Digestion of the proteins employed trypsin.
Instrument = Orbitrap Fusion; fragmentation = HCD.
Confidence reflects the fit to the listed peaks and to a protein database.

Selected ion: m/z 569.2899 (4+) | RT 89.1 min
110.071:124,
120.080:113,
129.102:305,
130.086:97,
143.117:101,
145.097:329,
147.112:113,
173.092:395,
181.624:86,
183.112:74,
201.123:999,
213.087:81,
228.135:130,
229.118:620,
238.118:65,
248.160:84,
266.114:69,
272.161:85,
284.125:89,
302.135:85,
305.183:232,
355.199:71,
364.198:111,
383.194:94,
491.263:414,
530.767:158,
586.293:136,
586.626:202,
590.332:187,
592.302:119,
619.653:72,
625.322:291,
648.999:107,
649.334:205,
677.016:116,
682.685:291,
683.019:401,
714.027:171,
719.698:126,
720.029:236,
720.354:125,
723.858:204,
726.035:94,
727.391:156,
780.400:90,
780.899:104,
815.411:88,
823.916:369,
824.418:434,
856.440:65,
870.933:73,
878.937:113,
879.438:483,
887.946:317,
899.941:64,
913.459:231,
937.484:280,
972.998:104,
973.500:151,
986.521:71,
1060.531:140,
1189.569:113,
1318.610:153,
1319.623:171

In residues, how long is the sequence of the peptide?
It has 20 residues.

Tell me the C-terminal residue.
That is lysine (K).

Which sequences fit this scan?
VETAVQSLKEEFGEHVWGTK - near certain

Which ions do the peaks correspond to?
147.11 y1, 248.16 y2, 305.18 y3, 491.26 y4, 590.33 y5, 727.39 y6, 364.20 y6++, 856.44 y7, 913.46 y8, 1060.53 y9, 530.77 y9++, 1189.57 y10, 1318.61 y11, 723.86 y12++, 780.40 y13++, 823.92 y14++, 887.95 y15++, 592.30 y15+++, 937.48 y16++, 625.32 y16+++, 973.00 y17++, 649.00 y17+++, 682.69 y18+++, 229.12 b2, 129.10 y1-H2O, 130.09 y1-NH3, 355.20 y6-H2O++, 878.94 y15-H2O++, 879.44 y15-NH3++, 383.19 b4-H2O, 201.12 a2, 145.10 internal TA-CO, 173.09 internal TA, 228.14 internal VQ, 272.16 internal TAV, 284.13 internal ETA-H2O, 302.14 internal ETA, 110.07 immonium H, 120.08 immonium F, 649.33 y17+++ isotope, 683.02 y18+++ isotope, 780.90 y13++ isotope, 824.42 y14++ isotope, 973.50 y17++ isotope, 1319.62 y11 isotope

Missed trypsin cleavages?
1, C-terminal to K9.

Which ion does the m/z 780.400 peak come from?
The ion at m/z 780.400 is y13++, corresponding to the last 13 residues (LKEEFGEHVWGTK), charge 2+.

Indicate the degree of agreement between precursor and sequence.
m/z calculated: 569.2905. Resulting error: -1.0 ppm.